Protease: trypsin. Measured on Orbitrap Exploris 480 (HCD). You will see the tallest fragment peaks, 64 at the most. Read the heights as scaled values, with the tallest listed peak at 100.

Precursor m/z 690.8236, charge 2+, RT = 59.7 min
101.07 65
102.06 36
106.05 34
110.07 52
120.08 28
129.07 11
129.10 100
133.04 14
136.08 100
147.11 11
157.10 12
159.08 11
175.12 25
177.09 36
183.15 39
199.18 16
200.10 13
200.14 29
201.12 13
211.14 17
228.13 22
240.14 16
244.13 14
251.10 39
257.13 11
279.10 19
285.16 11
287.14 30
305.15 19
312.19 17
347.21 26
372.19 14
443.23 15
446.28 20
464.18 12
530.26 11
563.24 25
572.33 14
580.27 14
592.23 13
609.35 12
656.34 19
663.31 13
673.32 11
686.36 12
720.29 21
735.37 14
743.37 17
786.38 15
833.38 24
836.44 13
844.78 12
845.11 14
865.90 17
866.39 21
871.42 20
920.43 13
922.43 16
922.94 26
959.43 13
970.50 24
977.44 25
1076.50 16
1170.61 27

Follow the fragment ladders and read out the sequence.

Neutral mass 1379.633 Da (precursor m/z 690.8236, 2+).

y-ion series, C-terminus onward, starting at 19.018 (water plus a proton):
y1 106.05: +87.03 = S
y2 177.09: +71.04 = A
y3 305.15: +128.06 = Q
Between the last y ion and the whole peptide (MH+): 1075.49 = a gap, left open

b ladder, starting at 1.007 for a proton, read from the N-terminus:
b2 279.10: +278.09 = maybe D + Y, or F + M, or M + M(+15.99); order not shown
b4 464.18: +185.08 = maybe A + N, or G + Q; order not shown
b5 592.23: +128.05 = Q
b6 720.29: +128.06 = Q
b7 833.38: +113.09 = L/I
b8 920.43: +87.05 = S
b9 977.44: +57.01 = G
b10 1076.50: +99.06 = V
Step from the last b ion to MH+ less water: 286.13 = a gap, left open

From these steps alone: [gap 278.09][gap 185.08]QQLSGVQAS. Mass does not tell L from I, so L stands for either.

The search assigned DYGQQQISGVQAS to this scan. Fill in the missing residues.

The gap of 278.09 is DY, calculated 278.090.
The gap of 185.08 is GQ, calculated 185.080.
Peptide mass: 1379.632 Da (calculated).

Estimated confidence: 99%
Annotated peaks: 106.05: y1+ | 177.09: y2+ | 305.15: y3+ | 279.10: b2+ | 464.18: b4+ | 592.23: b5+ | 720.29: b6+ | 833.38: b7+ | 920.43: b8+ | 977.44: b9+ | 1076.50: b10+ | 159.08: y2-H2O+ | 287.14: y3-H2O+ | 443.23: y5-H2O+ | 530.26: y6-H2O+ | 959.43: b9-H2O+ | 251.10: a2+ | 244.13: int. SGV | 285.16: int. GVQ | 372.19: int. SGVQ | 101.07: imm Q | 136.08: imm Y